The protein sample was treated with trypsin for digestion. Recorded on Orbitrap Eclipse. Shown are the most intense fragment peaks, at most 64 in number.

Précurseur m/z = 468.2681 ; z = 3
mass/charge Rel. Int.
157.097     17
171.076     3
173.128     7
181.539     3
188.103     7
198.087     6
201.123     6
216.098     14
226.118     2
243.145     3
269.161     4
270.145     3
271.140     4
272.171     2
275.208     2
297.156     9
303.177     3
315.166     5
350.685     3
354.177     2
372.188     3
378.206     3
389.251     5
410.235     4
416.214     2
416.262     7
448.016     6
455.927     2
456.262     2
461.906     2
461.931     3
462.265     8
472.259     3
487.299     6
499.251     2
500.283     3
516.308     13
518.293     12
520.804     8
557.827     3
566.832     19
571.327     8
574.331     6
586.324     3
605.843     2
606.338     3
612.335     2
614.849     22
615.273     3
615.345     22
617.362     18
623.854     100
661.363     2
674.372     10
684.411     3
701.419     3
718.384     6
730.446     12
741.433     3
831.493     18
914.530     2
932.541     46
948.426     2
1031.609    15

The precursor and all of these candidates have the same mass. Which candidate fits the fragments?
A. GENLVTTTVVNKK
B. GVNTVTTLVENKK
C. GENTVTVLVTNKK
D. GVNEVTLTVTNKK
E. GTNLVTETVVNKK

GVNTVTTLVENKK, listed as B. b and y ions that find a matching peak: 2 for A, 14 for B, 2 for C, 7 for D and 3 for E.

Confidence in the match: 99%
Assigned peaks: [(157.097, "b2"), (173.128, "internal TV-CO"), (188.103, "internal NT-CO"), (198.087, "internal NT-H2O"), (201.123, "internal TV"), (216.098, "internal NT"), (243.145, "a3"), (271.140, "b3"), (275.208, "y2"), (297.156, "internal VNT-H2O"), (315.166, "internal VNT"), (354.177, "b4-H2O"), (372.188, "b4"), (389.251, "y3"), (416.214, "internal NTVT"), (462.265, "precursor-H2O^3"), (500.283, "y4-H2O"), (516.308, "y9^2"), (518.293, "y4"), (557.827, "y10-H2O^2"), (566.832, "y10^2"), (614.849, "y11-H2O^2"), (615.345, "y11-NH3^2"), (617.362, "y5"), (623.854, "y11^2"), (730.446, "y6"), (831.493, "y7"), (914.530, "y8-H2O"), (932.541, "y8"), (1031.609, "y9")]